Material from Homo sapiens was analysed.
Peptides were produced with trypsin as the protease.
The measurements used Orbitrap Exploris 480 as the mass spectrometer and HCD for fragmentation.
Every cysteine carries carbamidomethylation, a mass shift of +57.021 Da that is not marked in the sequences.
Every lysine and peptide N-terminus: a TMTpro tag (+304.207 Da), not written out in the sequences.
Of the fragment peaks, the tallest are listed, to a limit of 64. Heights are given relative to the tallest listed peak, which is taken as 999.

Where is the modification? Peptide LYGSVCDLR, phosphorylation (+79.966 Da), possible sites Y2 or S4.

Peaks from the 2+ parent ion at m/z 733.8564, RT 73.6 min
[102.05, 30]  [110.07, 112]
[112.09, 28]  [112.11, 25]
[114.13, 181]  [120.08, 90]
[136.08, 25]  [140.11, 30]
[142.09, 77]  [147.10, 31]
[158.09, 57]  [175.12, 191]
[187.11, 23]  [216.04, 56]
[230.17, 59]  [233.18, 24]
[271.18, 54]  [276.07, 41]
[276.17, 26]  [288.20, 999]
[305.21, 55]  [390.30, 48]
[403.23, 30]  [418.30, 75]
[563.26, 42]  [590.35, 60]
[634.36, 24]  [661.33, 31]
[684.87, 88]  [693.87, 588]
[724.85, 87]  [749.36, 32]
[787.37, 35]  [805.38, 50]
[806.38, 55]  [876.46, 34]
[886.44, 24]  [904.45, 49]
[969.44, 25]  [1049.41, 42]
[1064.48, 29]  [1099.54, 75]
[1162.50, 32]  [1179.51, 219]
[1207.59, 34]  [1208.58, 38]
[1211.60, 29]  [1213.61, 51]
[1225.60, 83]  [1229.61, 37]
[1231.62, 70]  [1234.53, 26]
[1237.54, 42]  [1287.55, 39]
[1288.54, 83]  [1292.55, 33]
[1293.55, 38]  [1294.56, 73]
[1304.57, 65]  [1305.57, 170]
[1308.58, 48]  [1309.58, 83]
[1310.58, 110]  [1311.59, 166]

Localized to Y2: LY[Phospho]GSVCDLR. The fragment evidence, b2 at 661.33, y6 at 749.36 and y7 at 806.38, agrees with Y2 but not with S4.

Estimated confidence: 99%
Interpreted peaks: 112.09 R-NH3 immonium; 136.08 Y immonium; 158.09 y1-NH3; 175.12 y1; 187.11 internal-SV; 216.04 Y(ph) immonium; 271.18 y2-NH3; 276.07 internal-CD; 288.20 y2; 305.21 intact tag; 390.30 a1; 403.23 y3; 418.30 b1; 563.26 y4; 661.33 b2; 684.87 precursor-H3PO4(2+); 724.85 precursor-H2O(2+); 749.36 y6; 787.37 b4-H2O; 805.38 b4; 806.38 y7; 876.46 a5; 886.44 b5-H2O; 904.45 b5; 1049.41 y8; 1064.48 b6; 1179.51 b7